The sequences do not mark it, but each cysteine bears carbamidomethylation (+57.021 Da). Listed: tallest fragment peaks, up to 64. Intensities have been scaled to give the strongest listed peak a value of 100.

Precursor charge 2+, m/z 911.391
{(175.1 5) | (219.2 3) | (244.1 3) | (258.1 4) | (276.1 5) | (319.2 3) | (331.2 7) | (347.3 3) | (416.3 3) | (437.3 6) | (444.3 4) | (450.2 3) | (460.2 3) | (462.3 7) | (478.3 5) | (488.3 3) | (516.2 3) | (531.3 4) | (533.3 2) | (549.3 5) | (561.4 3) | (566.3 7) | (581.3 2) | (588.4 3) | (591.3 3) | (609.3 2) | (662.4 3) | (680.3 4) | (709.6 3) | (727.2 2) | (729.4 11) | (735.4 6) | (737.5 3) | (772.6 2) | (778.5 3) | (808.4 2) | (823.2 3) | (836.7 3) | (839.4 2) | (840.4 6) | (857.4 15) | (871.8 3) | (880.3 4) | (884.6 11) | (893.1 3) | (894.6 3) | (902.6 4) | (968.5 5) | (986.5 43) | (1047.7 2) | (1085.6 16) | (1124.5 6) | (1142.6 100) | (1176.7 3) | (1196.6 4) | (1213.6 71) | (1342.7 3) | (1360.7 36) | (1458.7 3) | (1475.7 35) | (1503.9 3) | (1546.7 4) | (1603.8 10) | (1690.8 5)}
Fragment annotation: 175.1: y1 | 437.3: y3 | 566.3: y4 | 729.4: y5 | 857.4: y6 | 986.5: y7 | 1085.6: y8 | 1142.6: y9 | 1213.6: y10 | 1360.7: y11 | 1475.7: y12 | 1546.7: y13 | 1603.8: y14 | 1690.8: y15 | 219.2: b2 | 276.1: b3 | 347.3: b4 | 462.3: b5 | 609.3: b6 | 680.3: b7 | 549.3: y4-NH3 | 839.4: y6-H2O | 840.4: y6-NH3 | 968.5: y7-H2O | 1124.5: y9-H2O | 1196.6: y10-NH3 | 1342.7: y11-H2O | 1458.7: y12-NH3 | 258.1: b3-H2O | 444.3: b5-H2O | 591.3: b6-H2O | 662.4: b7-H2O | 319.2: a4 | 581.3: a6 | 808.4: a9 | 902.6: prec-H2O++
Candidate: MSGADFAGVEQYEFDR
Assignment confidence: 99%
Monoisotopic mass: 1820.7676 Da | Matched intensity: 82% | Backbone bonds with an ion: 14 of 15 | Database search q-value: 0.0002

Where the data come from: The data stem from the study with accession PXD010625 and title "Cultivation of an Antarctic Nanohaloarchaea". Proteins were cut into peptides with trypsin. What were the spectra measured on? Orbitrap Fusion Lumos. Fragment m/z values are accurate only to about 0.5.